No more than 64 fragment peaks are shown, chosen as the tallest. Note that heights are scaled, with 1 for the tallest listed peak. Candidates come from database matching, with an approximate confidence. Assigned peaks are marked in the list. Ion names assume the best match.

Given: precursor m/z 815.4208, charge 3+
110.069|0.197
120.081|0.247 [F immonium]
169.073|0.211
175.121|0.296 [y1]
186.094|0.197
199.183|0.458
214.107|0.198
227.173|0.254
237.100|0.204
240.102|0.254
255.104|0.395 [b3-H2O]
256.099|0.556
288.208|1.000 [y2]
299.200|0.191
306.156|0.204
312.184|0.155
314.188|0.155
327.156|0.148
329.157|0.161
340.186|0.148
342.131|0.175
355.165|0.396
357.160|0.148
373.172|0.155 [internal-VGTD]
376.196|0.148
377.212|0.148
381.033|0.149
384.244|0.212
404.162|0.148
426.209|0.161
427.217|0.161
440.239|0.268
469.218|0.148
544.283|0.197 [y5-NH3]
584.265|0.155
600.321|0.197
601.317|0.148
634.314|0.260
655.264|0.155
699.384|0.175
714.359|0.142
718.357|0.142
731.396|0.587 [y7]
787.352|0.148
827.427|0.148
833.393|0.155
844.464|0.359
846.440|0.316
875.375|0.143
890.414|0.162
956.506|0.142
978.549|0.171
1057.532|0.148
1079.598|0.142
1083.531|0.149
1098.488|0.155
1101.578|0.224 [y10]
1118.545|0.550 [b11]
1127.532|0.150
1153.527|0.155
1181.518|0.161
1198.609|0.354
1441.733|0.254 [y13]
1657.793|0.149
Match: NGTFVGGTRIDQPEQIAVGTDIR
Confidence: 0.90
PTMs: none
Calculated mass: 2443.2455 Da
Precursor error: -2.0 ppm
Share of listed intensity explained: 27%
Cleavages seen: 6 of 22
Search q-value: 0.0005
From protein: FHA-domain-containing proteins (Cgl0046, Q8NU93)
Measured neutral mass: 2443.241 Da

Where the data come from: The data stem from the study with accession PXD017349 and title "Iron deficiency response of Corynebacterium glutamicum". The origin of the sample is Corynebacterium glutamicum ATCC 13032. Sample details: strain: ATCC 13032; genotype: wild type; material: cells; medium: glucose minimal medium; time: late exponential phase; treatment: regular iron; dose: 36 µM iron. The digest was prepared with trypsin. Acquired on TripleTOF 6600.